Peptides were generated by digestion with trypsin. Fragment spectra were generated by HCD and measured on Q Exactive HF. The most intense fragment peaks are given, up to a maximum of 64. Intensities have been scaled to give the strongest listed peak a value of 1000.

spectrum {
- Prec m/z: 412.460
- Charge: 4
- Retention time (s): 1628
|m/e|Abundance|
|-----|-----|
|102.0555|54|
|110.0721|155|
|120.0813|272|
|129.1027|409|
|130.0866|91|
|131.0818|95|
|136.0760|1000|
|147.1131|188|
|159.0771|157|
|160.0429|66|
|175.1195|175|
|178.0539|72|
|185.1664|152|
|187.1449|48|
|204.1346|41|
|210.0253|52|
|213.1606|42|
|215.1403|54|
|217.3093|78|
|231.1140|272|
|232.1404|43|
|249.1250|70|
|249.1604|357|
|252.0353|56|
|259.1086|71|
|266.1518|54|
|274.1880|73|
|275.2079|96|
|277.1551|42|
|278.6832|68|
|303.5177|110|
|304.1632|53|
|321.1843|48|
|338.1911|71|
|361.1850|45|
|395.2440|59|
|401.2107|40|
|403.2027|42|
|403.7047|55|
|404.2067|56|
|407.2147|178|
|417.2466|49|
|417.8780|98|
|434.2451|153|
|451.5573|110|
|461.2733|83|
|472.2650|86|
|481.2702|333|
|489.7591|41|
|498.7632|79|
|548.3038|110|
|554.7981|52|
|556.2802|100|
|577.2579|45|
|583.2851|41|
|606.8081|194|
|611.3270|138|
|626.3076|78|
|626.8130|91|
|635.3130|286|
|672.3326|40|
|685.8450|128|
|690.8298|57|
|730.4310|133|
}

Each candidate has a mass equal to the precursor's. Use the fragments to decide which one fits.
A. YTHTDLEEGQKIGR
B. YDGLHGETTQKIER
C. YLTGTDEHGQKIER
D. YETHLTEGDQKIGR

(C)
Matching b and y ions: 2 for A, 4 for B, 12 for C and 2 for D.

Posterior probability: 0.99
Peak identities:
102.06,Imm-E
110.07,Imm-H
136.08,Imm-Y
175.12,y(1)
249.16,a(2)
277.16,b(2)
304.16,y(2)
417.25,y(3)
434.25,y(7)++
489.76,y(8)-H2O++
498.76,y(8)++
556.28,y(9)++
606.81,y(10)++
626.31,y(11)-H2O++
626.81,y(11)-H2O++ M+1
635.31,y(11)++
672.33,b(12)++
685.85,y(12)++
730.43,y(6)